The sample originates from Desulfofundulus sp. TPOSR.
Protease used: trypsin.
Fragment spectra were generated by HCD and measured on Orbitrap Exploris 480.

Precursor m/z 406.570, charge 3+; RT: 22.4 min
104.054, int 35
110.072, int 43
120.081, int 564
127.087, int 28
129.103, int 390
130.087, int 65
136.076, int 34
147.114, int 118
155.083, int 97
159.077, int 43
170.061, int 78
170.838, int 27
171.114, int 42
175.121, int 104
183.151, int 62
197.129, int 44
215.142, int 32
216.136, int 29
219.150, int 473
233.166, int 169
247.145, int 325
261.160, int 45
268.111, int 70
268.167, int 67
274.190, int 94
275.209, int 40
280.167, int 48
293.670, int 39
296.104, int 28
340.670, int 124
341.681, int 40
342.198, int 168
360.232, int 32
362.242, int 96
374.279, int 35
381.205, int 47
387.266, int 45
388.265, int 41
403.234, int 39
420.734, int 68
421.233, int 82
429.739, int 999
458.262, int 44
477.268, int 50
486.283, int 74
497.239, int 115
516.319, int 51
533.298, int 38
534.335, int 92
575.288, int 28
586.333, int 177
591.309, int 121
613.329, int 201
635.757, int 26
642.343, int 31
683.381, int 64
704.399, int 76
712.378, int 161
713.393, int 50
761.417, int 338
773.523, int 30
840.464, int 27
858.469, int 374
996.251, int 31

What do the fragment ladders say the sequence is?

In neutral form, the 3+ precursor at m/z 406.570 has a mass of 1216.688 Da.

y ions read from the C-terminal end; the starting point is water plus a proton (19.018):
y1 147.114: +128.096 = K
y2 275.209: +128.095 = K
y3 362.242: +87.033 = S
y4 477.268: +115.026 = D
y5 591.309: +114.041 = N
y6 704.399: +113.090 = L/I
y7 761.417: +57.018 = G
y8 858.469: +97.052 = P
Remainder from the last y ion to MH+: 359.23 = unidentified residues

b ions in order from the N-terminus, measured from a proton (1.007):
b2 247.145: +246.138 = a gap (could be F + V, in either order)
b3 360.232: +113.087 = L/I

Reading, N- to C-terminus: [246.138 Da]LPGLNDSKK (unresolved stretches are given as masses). I and L are not distinguished.

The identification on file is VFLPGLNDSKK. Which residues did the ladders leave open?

VF weighs 246.137, for the gap of 246.138.
Its calculated mass is 1216.682 Da, and the precursor gives 1216.688.

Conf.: 99%
Peaks accounted for:
147.114 → y(1)
275.209 → y(2)
362.242 → y(3)
477.268 → y(4)
591.309 → y(5)
704.399 → y(6)
761.417 → y(7)
858.469 → y(8)
429.739 → y(8)^2
486.283 → y(9)^2
247.145 → b(2)
360.232 → b(3)
129.103 → y(1)-H2O
130.087 → y(1)-NH3
840.464 → y(8)-H2O
420.734 → y(8)-H2O^2
421.233 → y(8)-NH3^2
219.150 → a(2)
127.087 → internal PG-CO
155.083 → internal PG
171.114 → internal GL
216.136 → internal SK
233.166 → internal FL-CO
261.160 → internal FL
268.167 → internal LPG
497.239 → internal PGLND
120.081 → immonium F